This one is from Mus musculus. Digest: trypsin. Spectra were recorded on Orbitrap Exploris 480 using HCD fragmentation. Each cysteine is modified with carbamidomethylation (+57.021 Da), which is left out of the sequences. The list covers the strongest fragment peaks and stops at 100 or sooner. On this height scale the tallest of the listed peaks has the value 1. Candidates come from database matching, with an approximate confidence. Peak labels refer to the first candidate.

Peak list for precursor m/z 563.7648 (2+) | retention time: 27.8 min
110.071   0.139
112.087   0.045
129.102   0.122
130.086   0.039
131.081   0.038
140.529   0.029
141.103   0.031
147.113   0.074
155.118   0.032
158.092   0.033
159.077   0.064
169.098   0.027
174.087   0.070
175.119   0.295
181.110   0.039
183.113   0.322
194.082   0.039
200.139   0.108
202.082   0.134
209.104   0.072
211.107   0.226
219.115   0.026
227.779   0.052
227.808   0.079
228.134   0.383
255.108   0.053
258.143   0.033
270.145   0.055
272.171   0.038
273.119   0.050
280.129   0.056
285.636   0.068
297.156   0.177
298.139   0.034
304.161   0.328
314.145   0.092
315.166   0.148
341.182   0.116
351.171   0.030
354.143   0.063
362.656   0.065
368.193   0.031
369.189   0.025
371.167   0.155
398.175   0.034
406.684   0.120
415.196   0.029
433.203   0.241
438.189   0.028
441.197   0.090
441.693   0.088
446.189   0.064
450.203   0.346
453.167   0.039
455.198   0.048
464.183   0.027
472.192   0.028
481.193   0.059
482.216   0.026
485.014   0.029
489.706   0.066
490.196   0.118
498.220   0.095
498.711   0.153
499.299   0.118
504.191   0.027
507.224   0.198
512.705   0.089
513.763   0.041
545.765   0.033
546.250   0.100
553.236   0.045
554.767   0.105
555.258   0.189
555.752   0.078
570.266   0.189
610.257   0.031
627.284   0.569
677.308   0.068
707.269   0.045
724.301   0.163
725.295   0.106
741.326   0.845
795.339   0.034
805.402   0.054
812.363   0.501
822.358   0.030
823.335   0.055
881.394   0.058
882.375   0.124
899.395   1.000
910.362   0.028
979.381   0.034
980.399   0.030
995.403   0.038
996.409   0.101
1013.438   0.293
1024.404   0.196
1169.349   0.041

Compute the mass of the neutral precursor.
It comes to 1125.515 Da, via (m/z − 1.00728) × 2.

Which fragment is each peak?
y1 = 175.12, y2 = 304.16, y3 = 433.20, y4 = 570.27, y5 = 627.28, y5^2+ = 314.15, y6 = 741.33, y6^2+ = 371.17, y7 = 812.36, y7^2+ = 406.68, y8 = 899.40, y8^2+ = 450.20, y9 = 1013.44, y9^2+ = 507.22, b2 = 228.13, b3 = 315.17, y1-NH3 = 158.09, y3-H2O = 415.20, y4-NH3 = 553.24, y5-NH3 = 610.26, y6-NH3 = 724.30, y6-NH3^2+ = 362.66, y7-NH3 = 795.34, y7-NH3^2+ = 398.18, y8-NH3 = 882.38, y8-H2O^2+ = 441.20, y9-NH3 = 996.41, y9-H2O^2+ = 498.22, y9-NH3^2+ = 498.71, b2-NH3 = 211.11, b3-H2O = 297.16, b3-NH3 = 298.14, b4-H2O = 368.19, a2 = 200.14, int(SA-CO) = 131.08, int(SA) = 159.08, int(NS-CO) = 174.09, int(NS) = 202.08, int(NSA-H2O) = 255.11, int(NSA) = 273.12, imm. H = 110.07, imm. R-NH3 = 112.09

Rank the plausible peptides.
LNSANGHEER [99%]

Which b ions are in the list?
b2 and b3.

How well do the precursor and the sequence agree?
Calculated m/z 563.7654 implies an error of -1.1 ppm.

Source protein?
RNA-binding protein 39 (Rbm39, Q8VH51), residues 22 to 31.

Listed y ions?
y1, y2, y3, y4, y5, y6, y7, y8 and y9.